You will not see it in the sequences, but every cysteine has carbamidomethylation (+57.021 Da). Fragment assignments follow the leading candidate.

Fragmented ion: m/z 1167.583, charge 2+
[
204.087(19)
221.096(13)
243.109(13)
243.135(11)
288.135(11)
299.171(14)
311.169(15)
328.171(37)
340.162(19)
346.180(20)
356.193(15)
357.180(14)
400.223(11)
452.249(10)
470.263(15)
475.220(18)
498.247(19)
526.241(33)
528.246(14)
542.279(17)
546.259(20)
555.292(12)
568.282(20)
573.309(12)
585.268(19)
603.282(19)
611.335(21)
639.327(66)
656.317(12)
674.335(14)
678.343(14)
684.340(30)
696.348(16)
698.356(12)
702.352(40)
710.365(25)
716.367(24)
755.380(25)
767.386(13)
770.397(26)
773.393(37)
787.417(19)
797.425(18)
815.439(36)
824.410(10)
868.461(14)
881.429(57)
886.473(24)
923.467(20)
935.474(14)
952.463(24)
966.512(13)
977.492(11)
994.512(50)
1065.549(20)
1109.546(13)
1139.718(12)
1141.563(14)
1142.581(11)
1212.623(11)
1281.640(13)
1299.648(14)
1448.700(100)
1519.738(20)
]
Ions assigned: 221.10 y2; 568.28 y5; 923.47 y9; 1109.55 y10; 1448.70 y15; 1519.74 y16; 346.18 b3; 716.37 b7; 815.44 b8; 886.47 b9; 328.17 b3-H2O; 698.36 b7-H2O; 797.43 b8-H2O; 868.46 b9-H2O; 243.11 int. GGQ; 299.17 int. GQL; 340.16 int. PGGGA; 356.19 int. LGGQ; 357.18 int. EAGV; 475.22 int. TMIE; 526.24 int. PGGGAW
Suggested sequence: ITMIEAGVAPGGGAWLGGQLFSAM
Confidence: highly likely, 90%
Formula: C105H164N26O30S2 | Theoretical neutral mass: 2333.1548 Da | Source protein: Thiazole biosynthetic enzyme (SMACR_06409, A0A8S8ZIK3) | Protein positions: 109-132 | Organism: Sordaria macrospora | Observed mass: 2333.151 Da | Termini: one end was not made by the enzyme

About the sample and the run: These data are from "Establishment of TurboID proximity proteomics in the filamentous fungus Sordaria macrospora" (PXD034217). This sample is of Sordaria macrospora origin. The proteins were cleaved with trypsin. Run on Q Exactive HF. Processing: isotope clusters collapsed and converted to charge 1; other peaks left as measured.